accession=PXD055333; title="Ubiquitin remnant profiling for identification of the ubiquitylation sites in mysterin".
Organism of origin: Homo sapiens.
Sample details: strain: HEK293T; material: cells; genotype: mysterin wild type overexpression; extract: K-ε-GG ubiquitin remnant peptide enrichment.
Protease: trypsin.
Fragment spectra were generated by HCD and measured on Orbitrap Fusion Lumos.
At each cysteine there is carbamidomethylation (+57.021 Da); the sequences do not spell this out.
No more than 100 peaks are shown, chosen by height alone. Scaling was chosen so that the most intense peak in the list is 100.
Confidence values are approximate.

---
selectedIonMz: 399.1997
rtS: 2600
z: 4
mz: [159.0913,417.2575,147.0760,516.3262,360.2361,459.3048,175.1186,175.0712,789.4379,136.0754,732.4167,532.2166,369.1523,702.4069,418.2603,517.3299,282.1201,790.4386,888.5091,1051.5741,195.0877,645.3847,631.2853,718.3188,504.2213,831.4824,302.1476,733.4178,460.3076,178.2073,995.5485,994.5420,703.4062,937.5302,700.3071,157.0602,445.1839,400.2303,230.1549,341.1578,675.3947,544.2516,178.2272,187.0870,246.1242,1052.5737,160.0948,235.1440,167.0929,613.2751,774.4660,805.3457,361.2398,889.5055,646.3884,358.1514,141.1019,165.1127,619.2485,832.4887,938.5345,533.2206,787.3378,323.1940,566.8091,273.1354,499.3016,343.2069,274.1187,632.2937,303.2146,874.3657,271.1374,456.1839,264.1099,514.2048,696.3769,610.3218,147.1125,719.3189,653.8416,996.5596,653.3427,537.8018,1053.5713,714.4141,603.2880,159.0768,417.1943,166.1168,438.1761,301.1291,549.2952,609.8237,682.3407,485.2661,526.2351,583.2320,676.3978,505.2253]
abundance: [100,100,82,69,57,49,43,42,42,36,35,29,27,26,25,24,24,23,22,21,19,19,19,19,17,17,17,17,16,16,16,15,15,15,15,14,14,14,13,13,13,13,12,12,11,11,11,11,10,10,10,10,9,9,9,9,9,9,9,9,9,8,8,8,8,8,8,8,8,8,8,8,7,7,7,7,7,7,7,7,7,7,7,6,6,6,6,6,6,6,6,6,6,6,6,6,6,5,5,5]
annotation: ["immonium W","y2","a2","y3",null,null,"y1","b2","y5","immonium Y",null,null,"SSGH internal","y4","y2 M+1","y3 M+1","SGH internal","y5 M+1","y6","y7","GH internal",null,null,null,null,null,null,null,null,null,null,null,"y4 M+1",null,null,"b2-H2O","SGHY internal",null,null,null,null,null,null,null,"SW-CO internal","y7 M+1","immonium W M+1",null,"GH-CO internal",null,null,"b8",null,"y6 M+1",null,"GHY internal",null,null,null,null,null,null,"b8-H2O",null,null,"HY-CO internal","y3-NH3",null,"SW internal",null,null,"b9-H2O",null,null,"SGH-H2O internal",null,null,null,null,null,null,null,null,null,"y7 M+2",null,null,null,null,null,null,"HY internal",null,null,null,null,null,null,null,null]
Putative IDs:
* SSSSGHYVSWVK[GG]R [0.99]
Mods: a diglycine remnant of ubiquitin on K12
Chemical formula: C69H104N22O22
Monoisotopic mass: 1592.7696 Da
Matched intensity: 54%
Bonds covered: 8 of 12
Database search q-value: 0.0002
Protein: Ubiquitin carboxyl-terminal hydrolase 14 (USP14, P54578)
Location: 430-442
Neutral mass: 1592.770 Da
Order not shown by the fragments: S3-H6